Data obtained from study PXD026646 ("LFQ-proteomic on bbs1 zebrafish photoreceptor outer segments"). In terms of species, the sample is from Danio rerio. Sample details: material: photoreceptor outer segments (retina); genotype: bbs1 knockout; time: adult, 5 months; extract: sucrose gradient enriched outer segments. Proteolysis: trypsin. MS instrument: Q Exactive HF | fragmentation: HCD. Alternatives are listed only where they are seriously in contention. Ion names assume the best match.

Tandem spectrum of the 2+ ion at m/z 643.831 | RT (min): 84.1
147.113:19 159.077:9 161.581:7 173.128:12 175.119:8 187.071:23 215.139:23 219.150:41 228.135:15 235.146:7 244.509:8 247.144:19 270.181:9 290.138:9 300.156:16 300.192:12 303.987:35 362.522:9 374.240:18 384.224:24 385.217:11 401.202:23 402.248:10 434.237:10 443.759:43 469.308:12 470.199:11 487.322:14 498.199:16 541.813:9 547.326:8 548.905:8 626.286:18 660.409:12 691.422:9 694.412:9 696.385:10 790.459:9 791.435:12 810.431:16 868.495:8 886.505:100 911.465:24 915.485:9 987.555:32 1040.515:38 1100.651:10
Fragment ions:
175.119	y(1)+
219.150	a(2)+
228.135	internal GAV
247.144	b(2)+
385.217	y(4)-NH3+
402.248	y(4)+
696.385	y(6)+
810.431	y(7)+
911.465	y(8)+
1040.515	y(9)+
Leading candidate: VFETNFFGAVR
Estimated confidence: 99%
Mods: none
Chemical formula: C61H87N15O16
Calculated mass: 1285.6455 Da
Explained intensity: 24%
Cleavages seen: 6 of 10
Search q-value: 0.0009
Protein match: Retinol dehydrogenase (rdh8b, F1QT23)
Order taken from the database: V1-F2, G8-V10
Probable co-eluting peptide: GEITPELLGVMK (2+, m/z 643.86): y(1)+ 147.113, b(2)+ 187.071, b(3)+ 300.156, b(4)+ 401.202, y(5)+ 547.326, y(6)+ 660.409, y(8)+ 886.505, y(9)+ 987.555